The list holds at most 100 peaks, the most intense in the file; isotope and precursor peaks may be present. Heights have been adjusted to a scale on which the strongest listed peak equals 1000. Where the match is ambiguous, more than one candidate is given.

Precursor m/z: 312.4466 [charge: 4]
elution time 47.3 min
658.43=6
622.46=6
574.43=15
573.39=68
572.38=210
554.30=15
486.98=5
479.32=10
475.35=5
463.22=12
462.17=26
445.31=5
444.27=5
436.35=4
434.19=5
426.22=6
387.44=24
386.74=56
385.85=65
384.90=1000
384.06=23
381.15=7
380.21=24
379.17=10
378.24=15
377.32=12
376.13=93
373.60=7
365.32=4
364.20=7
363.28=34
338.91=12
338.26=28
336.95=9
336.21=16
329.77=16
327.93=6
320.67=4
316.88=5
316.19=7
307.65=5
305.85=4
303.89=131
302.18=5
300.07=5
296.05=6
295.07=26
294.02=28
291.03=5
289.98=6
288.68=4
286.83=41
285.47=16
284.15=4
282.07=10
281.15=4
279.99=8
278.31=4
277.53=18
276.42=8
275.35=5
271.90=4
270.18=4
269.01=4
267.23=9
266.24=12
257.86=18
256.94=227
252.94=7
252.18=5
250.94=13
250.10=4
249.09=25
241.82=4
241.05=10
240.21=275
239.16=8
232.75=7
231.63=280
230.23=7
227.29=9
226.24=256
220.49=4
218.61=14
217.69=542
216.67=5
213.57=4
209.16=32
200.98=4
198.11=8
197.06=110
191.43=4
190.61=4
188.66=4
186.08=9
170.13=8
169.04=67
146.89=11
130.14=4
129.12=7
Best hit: KHNVPVPVTKK
Assignment confidence: confident
Not ruled out: none close
Calculated mass: 1245.7557 Da | Precursor error: +1.2 ppm | Backbone bonds with an ion: 4 of 10 | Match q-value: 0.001 | Neutral mass: 1245.757 Da | Residues whose order the peaks leave open: K1-N3, P5-V6, P7-V8, T9-K11
Matched peaks: 226.24 [b6+++], 240.21 [b4++], 249.09 [b2-NH3], 256.94 [y7+++], 286.83 [y5++], 338.26 [b6++], 363.28 [b3-NH3], 364.20 [b3-NH3 M+1], 376.13 [y3], 377.32 [y3 M+1], 380.21 [b3], 381.15 [b3 M+1], 384.90 [y7++], 462.17 [b4-NH3], 572.38 [y5], 573.39 [y5 M+1]

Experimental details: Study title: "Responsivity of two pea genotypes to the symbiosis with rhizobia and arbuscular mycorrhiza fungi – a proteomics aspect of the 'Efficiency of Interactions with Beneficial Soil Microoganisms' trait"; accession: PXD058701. Organism of origin: Lathyrus oleraceus. The sample: strain: k-8274 (cv. Vendevil, highly responsive); material: root; treatment: Rhizobium leguminosarum bv. viciae RCAM 1026 + arbuscular mycorrhizal fungi; time: 4 weeks growth; medium: non-sterile soil. Enzyme: trypsin. The instrument was LTQ Orbitrap, and the fragmentation method was CID. Fragment m/z values are accurate only to about 0.5.